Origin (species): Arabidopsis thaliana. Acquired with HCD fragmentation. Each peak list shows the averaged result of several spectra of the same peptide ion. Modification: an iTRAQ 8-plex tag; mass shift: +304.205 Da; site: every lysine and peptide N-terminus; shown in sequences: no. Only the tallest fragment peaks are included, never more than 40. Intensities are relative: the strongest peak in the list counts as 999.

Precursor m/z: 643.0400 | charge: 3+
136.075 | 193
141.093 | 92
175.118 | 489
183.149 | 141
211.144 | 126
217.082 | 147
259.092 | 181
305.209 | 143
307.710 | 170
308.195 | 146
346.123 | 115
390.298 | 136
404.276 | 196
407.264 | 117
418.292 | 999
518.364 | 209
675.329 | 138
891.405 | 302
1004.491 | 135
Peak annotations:
175.118	y(1)
183.149	internal-PL-CO
211.144	internal-PL
217.082	internal-SE
259.092	internal-EE
305.209	whole tag
308.195	internal-PPL
346.123	internal-SEE
390.298	a(1)
407.264	internal-VPPL
418.292	b(1)
675.329	y(5)
891.405	y(7)
1004.491	y(8)
Peptide: IVPPLVISEEEIER [90%]
Share of listed intensity explained: 79% | Source protein: Acetylornithine aminotransferase, chloroplastic/mitochondrial (WIN1, Q9M8M7) | Protein's organism: Arabidopsis thaliana